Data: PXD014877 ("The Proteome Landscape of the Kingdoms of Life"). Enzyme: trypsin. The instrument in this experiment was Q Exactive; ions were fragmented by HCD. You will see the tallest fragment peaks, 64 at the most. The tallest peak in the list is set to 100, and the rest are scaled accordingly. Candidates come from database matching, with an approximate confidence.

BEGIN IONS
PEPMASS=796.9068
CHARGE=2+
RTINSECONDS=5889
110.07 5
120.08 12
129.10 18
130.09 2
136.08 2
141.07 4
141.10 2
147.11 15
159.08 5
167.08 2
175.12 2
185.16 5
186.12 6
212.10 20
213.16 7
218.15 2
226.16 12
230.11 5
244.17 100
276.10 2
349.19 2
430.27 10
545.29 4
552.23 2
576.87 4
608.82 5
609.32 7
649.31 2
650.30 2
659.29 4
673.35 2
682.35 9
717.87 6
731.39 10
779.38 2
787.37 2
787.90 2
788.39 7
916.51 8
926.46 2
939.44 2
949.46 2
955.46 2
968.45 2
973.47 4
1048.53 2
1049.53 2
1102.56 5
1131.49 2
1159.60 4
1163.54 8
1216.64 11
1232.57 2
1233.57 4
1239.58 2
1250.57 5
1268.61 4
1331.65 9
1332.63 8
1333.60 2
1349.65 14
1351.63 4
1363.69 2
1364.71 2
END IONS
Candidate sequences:
1. GTAFGGWK[+57.0215]SVDSVPK, 90%
Modified residues: carbamidomethylation on K8
Calculated mass: 1591.7995 Da
Mass error: -0.3 ppm
Explained intensity: 79%
Backbone bonds with an ion: 12 of 14
Order not fixed by the main ion series: G1-T2, G6-W7
What each peak is: y1 147.11 | y2 244.17 | y4 430.27 | y5 545.29 | y7 731.39 | y8 916.51 | y10 1159.60 | y11 1216.64 | y11^2 608.82 | y12 1363.69 | y12^2 682.35 | y13^2 717.87 | b2 159.08 | b3 230.11 | b9 949.46 | b10 1048.53 | b11 1163.54 | b12 1250.57 | b13 1349.65 | y1-H2O 129.10 | y1-NH3 130.09 | y2-H2O 226.16 | y12-H2O^2 673.35 | b2-H2O 141.07 | b3-H2O 212.10 | b7-H2O 659.29 | b12-H2O 1232.57 | b13-H2O 1331.65 | b13-NH3 1332.63 | parent-H2O^2 787.90 | parent-NH3^2 788.39 | imm(F) 120.08 | y11^2+i 609.32 | b10+i 1049.53